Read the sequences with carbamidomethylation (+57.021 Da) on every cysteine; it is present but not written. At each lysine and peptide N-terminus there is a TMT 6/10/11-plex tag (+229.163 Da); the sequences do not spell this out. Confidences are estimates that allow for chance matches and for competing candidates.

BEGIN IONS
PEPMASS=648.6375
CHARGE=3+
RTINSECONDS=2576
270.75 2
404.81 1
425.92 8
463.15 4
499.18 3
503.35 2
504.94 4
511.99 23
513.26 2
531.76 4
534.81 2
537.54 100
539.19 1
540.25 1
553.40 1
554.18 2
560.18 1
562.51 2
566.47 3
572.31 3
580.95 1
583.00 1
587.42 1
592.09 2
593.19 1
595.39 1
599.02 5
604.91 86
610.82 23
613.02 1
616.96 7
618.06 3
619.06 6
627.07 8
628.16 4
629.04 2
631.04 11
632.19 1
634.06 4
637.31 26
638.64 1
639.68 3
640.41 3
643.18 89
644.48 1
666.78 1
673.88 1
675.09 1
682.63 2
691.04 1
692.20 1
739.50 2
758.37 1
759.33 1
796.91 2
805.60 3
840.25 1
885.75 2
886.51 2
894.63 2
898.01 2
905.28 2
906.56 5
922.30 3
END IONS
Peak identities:
922.30,y8+
270.75,b3++
637.31,b4+
425.92,b6++
511.99,b8++
627.07,b10++
805.60,b13++
537.54,b13+++
906.56,b15++
604.91,b15+++
905.28,y8-NH3+
Shortlist:
1. GPRPGRGDTEQNDSDN	0.99
Mods: only the fixed ones
Elemental formula: C73[13C]4H123N26[15N]O32
Backbone bonds with an ion: 7 of 15
Protein match: G3BP stress granule assembly factor 2 (G3bp2, A0ABK0L449)
Position in protein: 323-338
Measured neutral mass: 1942.891 Da
Order taken from the database: G1-R3, G5-R6, G7-D8, T9-E10, Q11-D13, S14-D15

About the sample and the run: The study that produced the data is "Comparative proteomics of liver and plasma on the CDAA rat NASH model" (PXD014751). Material from Rattus norvegicus was analysed. Sample details: strain: Han Wistar (RjHan:WI); time: 12 weeks on diet; diet: CDAA and CSAA animals mixed in one TMT plex. Protease for the digest: trypsin. Instrument: Orbitrap Fusion Lumos (fragmentation by CID). Low-resolution MS/MS; allow 0.5 m/z on fragment masses.